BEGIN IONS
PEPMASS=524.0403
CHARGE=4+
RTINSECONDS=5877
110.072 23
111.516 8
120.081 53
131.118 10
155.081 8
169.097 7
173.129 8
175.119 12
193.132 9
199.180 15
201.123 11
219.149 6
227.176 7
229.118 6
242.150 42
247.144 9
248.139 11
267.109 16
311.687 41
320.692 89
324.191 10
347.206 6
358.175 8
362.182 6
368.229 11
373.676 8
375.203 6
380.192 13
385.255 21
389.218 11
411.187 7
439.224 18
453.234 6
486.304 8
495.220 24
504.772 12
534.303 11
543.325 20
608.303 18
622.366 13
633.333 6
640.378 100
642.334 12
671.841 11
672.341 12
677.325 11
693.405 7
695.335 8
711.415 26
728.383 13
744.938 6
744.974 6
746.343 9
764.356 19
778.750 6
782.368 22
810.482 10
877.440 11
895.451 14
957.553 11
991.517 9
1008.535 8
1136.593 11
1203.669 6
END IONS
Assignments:
- y6, 640.378
- y6^2, 320.692
- imm. F, 120.081
- internal LQ, 242.150
- y6-H2O^2, 311.687
- y7, 711.415
- b4, 495.220
- imm. H, 110.072
- b7, 782.368
- y3, 385.255
- y5, 543.325
- b7-H2O, 764.356
- b8-H2O^2, 439.224
- b5, 608.303
- b2, 267.109
- internal IL-CO, 199.180
- b8, 895.451
- y6-H2O, 622.366
- b3, 380.192
- b11^2, 642.334
- b9^2, 504.772
- y1, 175.119
- b8-H2O, 877.440
- b6-H2O, 677.325
- y10-H2O^2, 534.303
- internal LQF, 389.218
- b10, 1136.593
- internal LS, 201.123
- y3-NH3, 368.229
- y9, 957.553
- y8, 810.482
- y3^2, 193.132
- internal FV, 247.144
- internal LS-CO, 173.129
- b9, 1008.535
- b6, 695.335
- y4, 486.304
- internal PG, 155.081
- internal IL, 227.176
- y7-H2O, 693.405
- internal AP, 169.097
- internal QFV, 375.203
- internal LD, 229.118
- b3-H2O, 362.182
- internal FV-CO, 219.149
- b11-H2O^2, 633.333
- y7-H2O^2, 347.206
Best hit: HELDLSSILQFVAPGTPLR
Estimated confidence: confident, 99%
Modifications: none; Molecular formula: C95H153N25O28; Calculated monoisotopic mass: 2092.1317 Da; Precursor error: +0.2 ppm; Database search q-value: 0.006; Source protein: DNA integrity scanning protein DisA (disA, P37573); Residues: 10-28; Precursor neutral mass: 2092.132 Da

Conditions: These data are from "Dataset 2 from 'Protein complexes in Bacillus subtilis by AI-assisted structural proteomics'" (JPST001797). Taxonomy: Bacillus subtilis subsp. subtilis str. 168. In-cell DSSO crosslinking, lysis, insoluble debris fraction, tryptic digestion, SCX enrichment/fractionation then peptide SEC; LC-MS/MS on Q Exactive HF with Ultimate 3000 UHPLC. Sample conditions: strain: 168; material: cell debris (insoluble fraction); treatment: in-cell crosslinking with DSSO; fraction: SCX 5. Proteins were cut into peptides with trypsin. Instrument | Q Exactive HF.